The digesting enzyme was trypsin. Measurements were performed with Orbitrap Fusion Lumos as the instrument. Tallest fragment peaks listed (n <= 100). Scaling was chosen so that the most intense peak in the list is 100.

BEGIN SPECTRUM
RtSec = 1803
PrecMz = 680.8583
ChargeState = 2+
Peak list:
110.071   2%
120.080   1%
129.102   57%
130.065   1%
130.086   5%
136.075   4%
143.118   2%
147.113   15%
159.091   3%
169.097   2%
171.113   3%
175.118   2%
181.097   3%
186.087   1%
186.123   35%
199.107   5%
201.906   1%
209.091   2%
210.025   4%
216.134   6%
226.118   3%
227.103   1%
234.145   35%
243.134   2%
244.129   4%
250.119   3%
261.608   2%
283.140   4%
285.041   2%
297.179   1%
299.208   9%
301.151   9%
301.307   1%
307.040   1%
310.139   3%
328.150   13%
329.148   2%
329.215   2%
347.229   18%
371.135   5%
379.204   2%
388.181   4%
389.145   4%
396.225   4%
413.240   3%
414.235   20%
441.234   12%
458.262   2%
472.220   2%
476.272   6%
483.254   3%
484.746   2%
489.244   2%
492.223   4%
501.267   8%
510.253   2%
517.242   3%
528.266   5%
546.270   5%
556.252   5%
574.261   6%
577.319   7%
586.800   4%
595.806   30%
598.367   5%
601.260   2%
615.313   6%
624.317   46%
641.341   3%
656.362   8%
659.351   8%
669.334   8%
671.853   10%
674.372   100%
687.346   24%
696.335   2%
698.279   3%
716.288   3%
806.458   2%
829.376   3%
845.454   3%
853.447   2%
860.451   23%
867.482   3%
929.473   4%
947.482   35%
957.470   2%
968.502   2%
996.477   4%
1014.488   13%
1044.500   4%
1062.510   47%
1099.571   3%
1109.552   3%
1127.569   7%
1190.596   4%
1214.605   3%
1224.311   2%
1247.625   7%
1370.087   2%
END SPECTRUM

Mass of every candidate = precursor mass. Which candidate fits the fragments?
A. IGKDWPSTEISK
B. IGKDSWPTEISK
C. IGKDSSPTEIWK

Which one? B, IGKDSWPTEISK. Match counts for b and y ions: 17 for A, 21 for B and 13 for C.

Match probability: 99%
Peak assignments: 129.102 (y1-H2O), 130.086 (y1-NH3), 143.118 (a2), 147.113 (y1), 159.091 (imm W), 171.113 (b2), 181.097 (internal-PT-H2O), 186.123 (internal-GK), 199.107 (internal-PT), 216.134 (y2-H2O), 234.145 (y2), 243.134 (internal-EI), 244.129 (internal-KD), 299.208 (b3), 301.151 (internal-GKD), 310.139 (internal-PTE-H2O), 328.150 (internal-PTE), 329.215 (y3-H2O), 347.229 (y3), 371.135 (internal-DSW-H2O), 388.181 (internal-GKDS), 389.145 (internal-DSW), 396.225 (b4-H2O), 414.235 (b4), 441.234 (internal-PTEI), 458.262 (y4-H2O), 472.220 (internal-SWPT), 476.272 (y4), 483.254 (b5-H2O), 501.267 (b5), 517.242 (internal-KDSW), 528.266 (internal-PTEIS), 577.319 (y5), 586.800 (y10-H2O++), 595.806 (y10++), 615.313 (y11-H2O++), 624.317 (y11++), 656.362 (y6-H2O), 659.351 (a6), 669.334 (b6-H2O), 671.853 (precursor-H2O++), 674.372 (y6), 687.346 (b6), 860.451 (y7), 929.473 (y8-H2O), 947.482 (y8), 996.477 (b9-H2O), 1014.488 (b9), 1044.500 (y9-H2O), 1062.510 (y9), 1099.571 (a10), 1109.552 (b10-H2O), 1127.569 (b10), 1190.596 (y10), 1214.605 (b11), 1247.625 (y11)